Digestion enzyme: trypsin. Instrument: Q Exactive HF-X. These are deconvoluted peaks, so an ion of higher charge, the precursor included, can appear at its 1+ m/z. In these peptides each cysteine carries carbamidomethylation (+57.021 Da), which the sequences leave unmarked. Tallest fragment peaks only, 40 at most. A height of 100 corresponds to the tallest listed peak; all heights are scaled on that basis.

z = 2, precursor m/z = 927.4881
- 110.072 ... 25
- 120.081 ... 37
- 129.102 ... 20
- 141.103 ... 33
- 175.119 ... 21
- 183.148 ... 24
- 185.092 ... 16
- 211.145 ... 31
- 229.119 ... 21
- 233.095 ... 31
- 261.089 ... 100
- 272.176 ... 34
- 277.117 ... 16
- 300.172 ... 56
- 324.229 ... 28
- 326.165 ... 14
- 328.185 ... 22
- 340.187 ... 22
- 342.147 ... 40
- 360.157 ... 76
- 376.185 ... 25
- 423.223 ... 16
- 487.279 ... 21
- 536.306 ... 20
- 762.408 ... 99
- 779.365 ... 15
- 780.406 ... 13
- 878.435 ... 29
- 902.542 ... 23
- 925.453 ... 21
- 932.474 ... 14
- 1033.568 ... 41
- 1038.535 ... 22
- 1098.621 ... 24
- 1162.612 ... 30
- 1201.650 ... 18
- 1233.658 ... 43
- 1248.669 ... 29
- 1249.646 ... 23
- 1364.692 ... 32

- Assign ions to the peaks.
  261.089 = b2; 762.408 = y6; 360.157 = b3; 342.147 = b3-H2O; 120.081 = Imm-F; 211.145 = int(PL); 233.095 = a2; 1248.669 = y10; 324.229 = int(PLL); 183.148 = int(PL-CO); 340.187 = int(PEI); 1038.535 = y8; 925.453 = y7; 129.102 = y1-H2O; 536.306 = y4; 277.117 = int(FE); 423.223 = y3

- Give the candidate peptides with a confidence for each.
  EMVVFPLLYPEIFEK [0.99]